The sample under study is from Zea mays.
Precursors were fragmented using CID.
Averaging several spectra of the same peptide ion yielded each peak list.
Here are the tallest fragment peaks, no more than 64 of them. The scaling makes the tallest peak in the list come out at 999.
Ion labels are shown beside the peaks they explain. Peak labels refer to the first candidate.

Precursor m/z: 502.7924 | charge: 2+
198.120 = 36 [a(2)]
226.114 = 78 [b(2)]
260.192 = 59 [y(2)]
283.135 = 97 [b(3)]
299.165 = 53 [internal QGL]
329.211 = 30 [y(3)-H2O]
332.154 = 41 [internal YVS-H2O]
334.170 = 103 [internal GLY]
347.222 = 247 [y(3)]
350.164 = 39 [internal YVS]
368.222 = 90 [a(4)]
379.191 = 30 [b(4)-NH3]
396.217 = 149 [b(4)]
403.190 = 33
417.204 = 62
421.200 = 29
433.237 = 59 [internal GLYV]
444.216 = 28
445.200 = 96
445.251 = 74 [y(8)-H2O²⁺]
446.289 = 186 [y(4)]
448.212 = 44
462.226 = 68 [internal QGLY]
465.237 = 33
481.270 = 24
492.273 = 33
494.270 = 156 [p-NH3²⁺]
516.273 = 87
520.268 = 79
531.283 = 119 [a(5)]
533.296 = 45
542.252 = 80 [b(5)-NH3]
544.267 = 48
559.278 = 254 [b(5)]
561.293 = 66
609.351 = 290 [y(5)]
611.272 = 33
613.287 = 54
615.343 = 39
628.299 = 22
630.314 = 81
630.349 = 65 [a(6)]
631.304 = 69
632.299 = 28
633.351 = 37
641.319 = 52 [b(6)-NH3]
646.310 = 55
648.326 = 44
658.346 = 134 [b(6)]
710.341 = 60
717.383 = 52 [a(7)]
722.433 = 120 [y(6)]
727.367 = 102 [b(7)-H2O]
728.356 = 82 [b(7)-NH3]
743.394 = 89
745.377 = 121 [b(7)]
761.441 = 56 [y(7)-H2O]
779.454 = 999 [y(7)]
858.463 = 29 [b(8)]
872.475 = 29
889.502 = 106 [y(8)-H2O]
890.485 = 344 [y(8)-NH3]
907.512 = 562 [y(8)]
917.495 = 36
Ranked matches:
  PQGLYVSLK: 99%
Molecular formula: C47H77N11O13; Calculated monoisotopic mass: 1003.5702 Da; Backbone bonds with an ion: 8 of 8; From protein: NADP-dependent malic enzyme, chloroplastic (MOD1, P16243); Location: 202-210; Species: Zea mays